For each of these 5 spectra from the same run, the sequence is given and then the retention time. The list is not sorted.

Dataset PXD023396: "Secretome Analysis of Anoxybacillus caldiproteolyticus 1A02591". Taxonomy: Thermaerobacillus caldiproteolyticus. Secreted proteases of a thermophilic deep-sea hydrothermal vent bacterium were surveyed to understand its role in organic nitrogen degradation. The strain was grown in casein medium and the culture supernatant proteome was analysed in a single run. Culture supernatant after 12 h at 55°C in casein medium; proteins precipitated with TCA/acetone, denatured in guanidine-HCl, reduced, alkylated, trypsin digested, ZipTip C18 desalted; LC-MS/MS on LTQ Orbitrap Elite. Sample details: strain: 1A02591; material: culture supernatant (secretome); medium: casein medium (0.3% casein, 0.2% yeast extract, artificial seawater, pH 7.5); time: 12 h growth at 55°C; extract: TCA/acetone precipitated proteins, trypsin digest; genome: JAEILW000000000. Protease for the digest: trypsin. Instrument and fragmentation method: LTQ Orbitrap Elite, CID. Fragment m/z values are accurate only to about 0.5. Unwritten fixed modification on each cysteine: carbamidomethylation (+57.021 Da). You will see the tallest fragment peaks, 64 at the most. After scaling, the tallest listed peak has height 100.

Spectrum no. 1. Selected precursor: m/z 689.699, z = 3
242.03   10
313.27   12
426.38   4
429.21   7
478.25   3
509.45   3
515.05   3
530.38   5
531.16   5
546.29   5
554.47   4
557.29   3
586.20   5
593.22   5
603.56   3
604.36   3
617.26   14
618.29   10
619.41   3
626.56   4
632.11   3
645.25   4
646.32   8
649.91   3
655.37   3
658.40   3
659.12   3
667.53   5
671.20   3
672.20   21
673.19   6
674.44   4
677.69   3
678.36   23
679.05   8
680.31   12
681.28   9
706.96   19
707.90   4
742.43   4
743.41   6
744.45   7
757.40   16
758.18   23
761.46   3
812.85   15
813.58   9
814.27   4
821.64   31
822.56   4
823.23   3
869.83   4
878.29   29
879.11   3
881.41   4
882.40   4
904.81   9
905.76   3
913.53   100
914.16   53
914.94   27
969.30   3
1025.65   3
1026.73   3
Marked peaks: y_17++ 913.53; y_15++ 821.64; y_16++ 878.29; y_12++ 678.36; y_13++ 706.96; y_14++ 757.40; y_15-NH3++ or y_15-H2O++ 812.85; b_3 313.27; b_2 242.03; y_6 743.41; b_4 426.38; y_9 1025.65; y_11++ 649.91; b_6 655.37; y_5 557.29
Candidates:
1) LQALQTGGLCPANWKPGQK	99%
Recorded at 74.3 min

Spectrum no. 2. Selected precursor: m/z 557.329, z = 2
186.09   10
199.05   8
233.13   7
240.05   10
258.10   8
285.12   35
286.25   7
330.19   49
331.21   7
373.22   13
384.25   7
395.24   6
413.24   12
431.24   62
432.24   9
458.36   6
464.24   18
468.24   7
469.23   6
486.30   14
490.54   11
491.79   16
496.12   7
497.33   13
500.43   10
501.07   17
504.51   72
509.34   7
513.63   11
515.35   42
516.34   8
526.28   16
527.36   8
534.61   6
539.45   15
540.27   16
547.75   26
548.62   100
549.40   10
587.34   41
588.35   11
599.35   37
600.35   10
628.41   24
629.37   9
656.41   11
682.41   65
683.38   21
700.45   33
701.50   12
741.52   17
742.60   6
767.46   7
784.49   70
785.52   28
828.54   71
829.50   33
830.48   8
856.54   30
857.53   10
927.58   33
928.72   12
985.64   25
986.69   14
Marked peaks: precursor-H2O++ 548.62; b_7 784.49; y_3 330.19; y_5 515.35; b_5 599.35; y_8 856.54; b_7 isotope 785.52; y_9 985.64; y_6 628.41; y_7 741.52; b_9++ 491.79; b_4 486.30; y_9 isotope 986.69; y_5-H2O 497.33; b_3 373.22; b_6 656.41; b_5 isotope 600.35; y_8 isotope 857.53; y_6 isotope 629.37; b_2 258.10; y_5 isotope 516.34; b_7-NH3 767.46; y_2 233.13; b_4-H2O 468.24; y_4 458.36; y_7 isotope 742.60
Candidates:
1) KEDLLGKPTL	99%
Recorded at 58.3 min

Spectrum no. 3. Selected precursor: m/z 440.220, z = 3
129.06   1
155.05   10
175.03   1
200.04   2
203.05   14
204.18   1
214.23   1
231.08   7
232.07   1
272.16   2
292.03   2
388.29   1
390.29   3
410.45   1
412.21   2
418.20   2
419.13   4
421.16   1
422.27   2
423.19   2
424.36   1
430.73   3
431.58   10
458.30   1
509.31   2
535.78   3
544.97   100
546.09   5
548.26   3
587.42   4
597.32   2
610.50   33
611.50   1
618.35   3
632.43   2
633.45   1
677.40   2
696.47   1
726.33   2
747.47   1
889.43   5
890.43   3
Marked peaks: y_9++ 544.97; y_10++ 610.50; a_2 203.05; b_2 231.08; y_7 889.43; y_3 419.13; y_4 548.26; y_7 isotope 890.43; y_9-H2O++ 535.78; b_4-H2O 412.21
Candidates:
1) VMAKPDEEFPR	99%
Recorded at 44.0 min

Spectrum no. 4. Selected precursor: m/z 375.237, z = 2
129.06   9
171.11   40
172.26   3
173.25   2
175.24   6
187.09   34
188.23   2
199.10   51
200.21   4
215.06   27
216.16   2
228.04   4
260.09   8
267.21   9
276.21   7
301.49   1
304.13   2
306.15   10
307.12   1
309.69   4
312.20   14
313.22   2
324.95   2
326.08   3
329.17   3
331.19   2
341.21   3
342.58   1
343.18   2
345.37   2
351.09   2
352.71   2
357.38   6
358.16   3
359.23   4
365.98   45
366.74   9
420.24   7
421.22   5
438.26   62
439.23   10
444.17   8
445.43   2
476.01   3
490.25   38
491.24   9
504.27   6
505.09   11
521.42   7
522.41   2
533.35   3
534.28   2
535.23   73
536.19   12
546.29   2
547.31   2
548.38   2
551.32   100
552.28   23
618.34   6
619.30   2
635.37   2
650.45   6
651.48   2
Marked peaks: y_5 551.32; y_4 438.26; b_2 199.10; precursor-H2O++ 365.98; a_2 171.11; y_5 isotope 552.28; b_3 312.20; y_4 isotope 439.23; y_1-H2O 129.06; y_6 650.45; y_3 341.21; y_6 isotope 651.48
Candidates:
1) VVIPHGK	98%
Recorded at 24.9 min

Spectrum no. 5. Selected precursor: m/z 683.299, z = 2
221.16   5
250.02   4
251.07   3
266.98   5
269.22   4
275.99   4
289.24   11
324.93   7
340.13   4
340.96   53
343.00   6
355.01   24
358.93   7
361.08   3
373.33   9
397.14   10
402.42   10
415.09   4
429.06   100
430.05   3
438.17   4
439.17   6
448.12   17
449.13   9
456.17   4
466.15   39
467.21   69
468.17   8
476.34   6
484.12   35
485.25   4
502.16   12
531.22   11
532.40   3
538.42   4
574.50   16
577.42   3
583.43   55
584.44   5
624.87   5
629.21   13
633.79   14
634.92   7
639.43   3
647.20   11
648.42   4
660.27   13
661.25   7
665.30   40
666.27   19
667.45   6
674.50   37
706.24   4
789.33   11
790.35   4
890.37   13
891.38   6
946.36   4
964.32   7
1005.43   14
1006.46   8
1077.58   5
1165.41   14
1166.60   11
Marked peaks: y_9++ 583.43; precursor-H2O++ 674.50; a_4 448.12; y_10++ 633.79; y_9 1165.41; y_8 1005.43; y_5 660.27; y_7 890.37; y_6 789.33; y_9 isotope 1166.60; y_2 289.24; y_4 531.22; y_8 isotope 1006.46; b_8 964.32; y_5 isotope 661.25; y_7 isotope 891.38; b_3-H2O 343.00; y_6 isotope 790.35; b_8-H2O 946.36; b_6 706.24; y_4 isotope 532.40; b_3 361.08
Candidates:
1) VTCDTEEEINR	99%
Recorded at 29.2 min